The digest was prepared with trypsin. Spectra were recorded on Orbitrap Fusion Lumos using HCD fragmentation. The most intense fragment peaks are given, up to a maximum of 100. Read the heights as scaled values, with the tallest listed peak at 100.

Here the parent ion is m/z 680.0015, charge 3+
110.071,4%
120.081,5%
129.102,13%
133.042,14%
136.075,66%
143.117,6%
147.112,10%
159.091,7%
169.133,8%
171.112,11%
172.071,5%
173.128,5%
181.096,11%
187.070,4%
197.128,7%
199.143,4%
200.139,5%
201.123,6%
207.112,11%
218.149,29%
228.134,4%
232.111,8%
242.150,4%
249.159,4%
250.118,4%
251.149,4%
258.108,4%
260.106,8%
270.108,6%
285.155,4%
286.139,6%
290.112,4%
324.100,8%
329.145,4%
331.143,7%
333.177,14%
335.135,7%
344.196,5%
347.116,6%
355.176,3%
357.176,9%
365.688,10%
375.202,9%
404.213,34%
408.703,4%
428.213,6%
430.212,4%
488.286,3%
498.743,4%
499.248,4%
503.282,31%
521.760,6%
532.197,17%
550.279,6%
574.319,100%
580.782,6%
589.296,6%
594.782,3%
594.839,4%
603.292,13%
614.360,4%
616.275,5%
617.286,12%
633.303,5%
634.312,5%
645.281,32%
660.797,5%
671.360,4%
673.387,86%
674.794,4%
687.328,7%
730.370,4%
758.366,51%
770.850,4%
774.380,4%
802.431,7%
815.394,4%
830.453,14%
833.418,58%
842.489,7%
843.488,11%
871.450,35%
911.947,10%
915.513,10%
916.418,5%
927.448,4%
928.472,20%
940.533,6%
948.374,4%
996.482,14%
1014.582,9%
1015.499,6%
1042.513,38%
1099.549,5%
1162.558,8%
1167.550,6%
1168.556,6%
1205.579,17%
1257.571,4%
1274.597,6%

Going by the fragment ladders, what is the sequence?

At charge 3+, a precursor m/z of 680.0015 gives a neutral mass of 2036.983 Da.

y-ion series, C-terminus onward, starting at 19.018 (water plus a proton):
y1 147.112: +128.094 = K
y2 218.149: +71.037 = A
y3 333.177: +115.028 = D
y4 404.213: +71.036 = A
y5 503.282: +99.069 = V
y6 574.319: +71.037 = A
y7 673.387: +99.068 = V
y8 833.418: +160.031 = C(+57.02)
y9 996.482: +163.064 = Y
y11 1167.550: +171.068 = a gap (could be G + N, in either order)
Gap from the last y ion to MH+: 870.44 = an unassigned stretch

b series, read from the N-terminus, beginning at a proton (1.007):
b 532.197: +531.190 = an unassigned stretch
b 645.281: +113.084 = L/I
b 758.366: +113.085 = L/I
b 871.450: +113.084 = L/I
b 928.472: +57.022 = G
b 1042.513: +114.041 = N
b 1205.579: +163.066 = Y

From these steps alone: [531.190 Da]LLLGNYC(cam)VAVADAK. Read L as L or I.

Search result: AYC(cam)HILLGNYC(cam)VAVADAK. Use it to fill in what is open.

AYC(cam)H accounts for the 531.190 gap (calc. 531.190).
Calculated mass 2036.981 Da; observed 2036.983 Da.

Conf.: very high
Peak assignments: 574.319 y6 | 673.387 y7 | 136.075 imm. Y | 833.418 y8 | 758.366 b6 | 1042.513 b9 | 871.450 b7 | 404.213 y4 | 645.281 b5 | 503.282 y5 | 218.149 y2 | 928.472 b8 | 1205.579 b10 | 532.197 b4 | 996.482 y9 | 333.177 y3 | 133.042 imm. C(cam) | 603.292 b10++ | 129.102 y1-H2O | 617.286 a5 | 207.112 a2 | 171.112 int. LG | 147.112 y1 | 357.176 int. AVAD | 232.111 int. C(cam)V-CO | 260.106 int. C(cam)V | 324.100 int. YC(cam) | 335.135 int. GNY | 331.143 int. C(cam)VA | 521.760 b9++ | 286.139 int. VAD | 1168.556 y11 iso1 | 143.117 int. LG-CO | 201.123 y2-NH3 | 1167.550 y11 | 172.071 int. GN | 200.139 y2-H2O | 251.149 int. HI | 730.370 a6 | 499.248 y9++ iso1 | 430.212 int. C(cam)VAV | 674.794 b11-NH3++ | 187.070 int. AD | 110.071 imm. H | 408.703 y8-NH3++ | 498.743 y9++ | 242.150 int. AVA | 285.155 int. LGN | 258.108 int. ADA | 594.782 b10-NH3++